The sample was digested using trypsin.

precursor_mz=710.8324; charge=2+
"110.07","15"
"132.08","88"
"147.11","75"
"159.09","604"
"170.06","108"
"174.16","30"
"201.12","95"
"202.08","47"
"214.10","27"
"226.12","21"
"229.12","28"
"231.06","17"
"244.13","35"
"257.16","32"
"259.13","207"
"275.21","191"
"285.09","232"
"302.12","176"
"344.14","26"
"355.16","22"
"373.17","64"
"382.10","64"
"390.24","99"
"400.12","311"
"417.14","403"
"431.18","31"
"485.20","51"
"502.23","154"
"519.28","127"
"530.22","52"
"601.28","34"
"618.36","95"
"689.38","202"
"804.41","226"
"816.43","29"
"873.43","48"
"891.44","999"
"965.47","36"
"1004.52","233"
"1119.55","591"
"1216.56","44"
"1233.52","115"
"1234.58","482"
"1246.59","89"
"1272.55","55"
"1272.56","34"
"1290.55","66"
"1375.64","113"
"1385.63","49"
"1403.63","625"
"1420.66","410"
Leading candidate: WDDISDAVEDKK (very strong, 99%)
Formula: C61H93N15O24
Theoretical neutral mass: 1419.6518 Da
Precursor mass error: -1.1 ppm
Matched intensity: 64%
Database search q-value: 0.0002
Precursor neutral mass: 1419.650 Da
Residues the ladder does not order: A7-V8
Interpreted peaks: 147.11 y1, 159.09 immonium W, 229.12 int(DI), 231.06 int(DD), 244.13 int(DK), 275.21 y2, 302.12 b2, 344.14 int(DDI), 355.16 int(EDK-H2O), 373.17 int(EDK), 390.24 y3, 417.14 b3, 431.18 int(DDIS), 519.28 y4, 530.22 b4, 689.38 y6, 804.41 y7, 873.43 y8-H2O, 891.44 y8, 1004.52 y9, 1119.55 y10, 1234.58 y11, 1420.66 parent